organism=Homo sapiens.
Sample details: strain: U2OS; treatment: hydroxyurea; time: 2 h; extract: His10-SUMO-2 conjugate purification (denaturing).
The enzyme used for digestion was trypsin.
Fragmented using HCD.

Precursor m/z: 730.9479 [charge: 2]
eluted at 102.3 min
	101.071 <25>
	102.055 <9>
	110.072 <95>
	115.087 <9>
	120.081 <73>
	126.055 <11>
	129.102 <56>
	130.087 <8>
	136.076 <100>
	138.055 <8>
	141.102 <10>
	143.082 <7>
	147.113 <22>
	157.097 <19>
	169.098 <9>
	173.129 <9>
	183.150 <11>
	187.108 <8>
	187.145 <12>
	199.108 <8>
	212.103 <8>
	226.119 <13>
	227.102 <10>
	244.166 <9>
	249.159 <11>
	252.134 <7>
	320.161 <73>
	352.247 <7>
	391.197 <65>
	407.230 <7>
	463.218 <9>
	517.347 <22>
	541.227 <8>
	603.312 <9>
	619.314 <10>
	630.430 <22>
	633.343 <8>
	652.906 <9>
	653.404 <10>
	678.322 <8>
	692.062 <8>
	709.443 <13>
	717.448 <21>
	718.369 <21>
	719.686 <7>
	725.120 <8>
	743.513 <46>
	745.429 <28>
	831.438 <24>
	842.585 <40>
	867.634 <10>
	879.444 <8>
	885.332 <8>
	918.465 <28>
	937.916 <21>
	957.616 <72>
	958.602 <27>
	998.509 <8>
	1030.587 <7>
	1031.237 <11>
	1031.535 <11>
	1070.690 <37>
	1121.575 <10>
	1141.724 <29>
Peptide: (+43.01)-LYALDVLLTRLK
Match probability: 99%
Monoisotopic mass: 1459.8763 Da | Error: +3.4 ppm | Bond coverage: 9 of 11 | Organism: Homo sapiens | Order not fixed by the main ion series: T9-L11
Peak assignments:
y1 +K	147.113
y4 +TRL	517.347
y5 +L	630.430
y6 +L	743.513
y7 +V	842.585
y8 +D	957.616
y9 +L	1070.690
y10 +A	1141.724
y11++ +Y	652.906
b1 +(+43.01)-L	157.097
b2 +Y	320.161
b3 +A	391.197
b5 +LD	619.314
b6 +V	718.369
y1-NH3	130.087
a1	129.102
int. YALD	463.218
Imm-Y	136.076
y11++ 13C	653.404